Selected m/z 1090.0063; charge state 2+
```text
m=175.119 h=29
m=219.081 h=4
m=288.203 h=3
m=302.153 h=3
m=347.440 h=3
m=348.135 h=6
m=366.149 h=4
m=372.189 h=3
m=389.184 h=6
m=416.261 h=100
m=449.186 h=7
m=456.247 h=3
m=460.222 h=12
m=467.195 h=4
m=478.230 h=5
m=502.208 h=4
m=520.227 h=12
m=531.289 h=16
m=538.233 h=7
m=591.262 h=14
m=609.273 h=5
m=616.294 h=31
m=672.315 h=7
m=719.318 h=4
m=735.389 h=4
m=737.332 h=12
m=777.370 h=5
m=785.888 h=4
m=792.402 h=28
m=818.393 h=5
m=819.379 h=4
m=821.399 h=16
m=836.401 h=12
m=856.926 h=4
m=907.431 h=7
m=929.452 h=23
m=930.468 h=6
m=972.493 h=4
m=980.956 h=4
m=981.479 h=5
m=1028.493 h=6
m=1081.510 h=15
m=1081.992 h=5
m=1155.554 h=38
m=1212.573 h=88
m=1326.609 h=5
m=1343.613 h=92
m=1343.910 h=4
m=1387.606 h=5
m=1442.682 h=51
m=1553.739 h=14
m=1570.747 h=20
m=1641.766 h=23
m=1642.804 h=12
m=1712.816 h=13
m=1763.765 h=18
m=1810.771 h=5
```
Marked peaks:
  175.12 y1 +R
  288.20 y2 +L
  416.26 y4 +GA
  531.29 y5 +D
  735.39 y7 +GF
  792.40 y8 +G
  929.45 y9 +H
  1155.55 y11 +PE
  1212.57 y12 +G
  1343.61 y13 +M
  672.32 y13++
  1442.68 y14 +V
  1570.75 y15 +Q
  785.89 y15++
  1641.77 y16 +A
  821.40 y16++
  1712.82 y17 +A
  856.93 y17++
  907.43 y18++ +T
  980.96 y19++ +F
  219.08 b2 +MS
  366.15 b3 +F
  467.20 b4 +T
  538.23 b5 +A
  609.27 b6 +A
  737.33 b7 +Q
  836.40 b8 +V
  1387.61 b13
  1763.77 b17
  1326.61 y13-NH3
  1553.74 y15-NH3
  777.37 y15-NH3++
  348.14 b3-H2O
  449.19 b4-H2O
  520.23 b5-H2O
  591.26 b6-H2O
  719.32 b7-H2O
  818.39 b8-H2O
  819.38 b8-NH3
  1081.51 precursor-NH3++
  372.19 internal-TAAQ
Matches:
1. MSFTAAQVMGPEHGGFDGALR - very high
PTMs: none
Elemental formula: C94H143N27O29S2
Error: -0.3 ppm
Matched intensity: 86%
Bonds covered: 16 of 20
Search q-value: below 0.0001
Protein's organism: Myxococcus xanthus
Residues the ladder does not order: M1-S2, P11-E12, G15-F16, G18-A19

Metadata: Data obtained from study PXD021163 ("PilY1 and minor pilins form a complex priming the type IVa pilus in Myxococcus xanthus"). Sampled organism(s): Myxococcus xanthus DK 1622. The sample: strain: DK1622 derivative. Protease for the digest: trypsin. Source instrument: Q Exactive.